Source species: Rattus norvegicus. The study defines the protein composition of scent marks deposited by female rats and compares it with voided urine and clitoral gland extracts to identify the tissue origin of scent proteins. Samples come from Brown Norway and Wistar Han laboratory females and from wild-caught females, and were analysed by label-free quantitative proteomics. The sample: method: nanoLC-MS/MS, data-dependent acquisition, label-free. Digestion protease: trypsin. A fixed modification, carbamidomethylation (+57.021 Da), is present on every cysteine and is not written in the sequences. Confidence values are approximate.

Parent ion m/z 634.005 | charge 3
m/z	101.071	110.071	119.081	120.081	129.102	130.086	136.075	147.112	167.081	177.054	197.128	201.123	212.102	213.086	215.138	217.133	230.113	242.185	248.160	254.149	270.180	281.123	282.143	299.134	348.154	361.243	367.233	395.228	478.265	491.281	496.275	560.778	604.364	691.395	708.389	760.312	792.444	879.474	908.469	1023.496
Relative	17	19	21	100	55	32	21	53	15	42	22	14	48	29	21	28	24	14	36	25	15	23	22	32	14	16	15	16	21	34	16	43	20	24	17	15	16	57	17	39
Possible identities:
1. [-17.0265]-QAVLTQPNSVSTSLGSTVK (firm, 99%)
Share of listed intensity explained: 43% | Bonds covered: 9 of 18 | Protein match: Ig-like domain-containing protein (AC109901.2, D3ZE07) | Organism: Rattus norvegicus | Measured neutral mass: 1898.993 Da | Residues whose order the peaks leave open: Q1-V3, Q6-V10, G15-V18
Peak labels: 101.071 immonium Q, 129.102 y1-H2O, 130.086 y1-NH3, 147.112 y1, 254.149 a3, 281.123 internal PNS-H2O, 282.143 b3, 299.134 internal PNS, 367.233 a4, 395.228 b4, 478.265 b5-H2O, 491.281 y5, 496.275 b5, 604.364 y6, 691.395 y7, 792.444 y8, 879.474 y9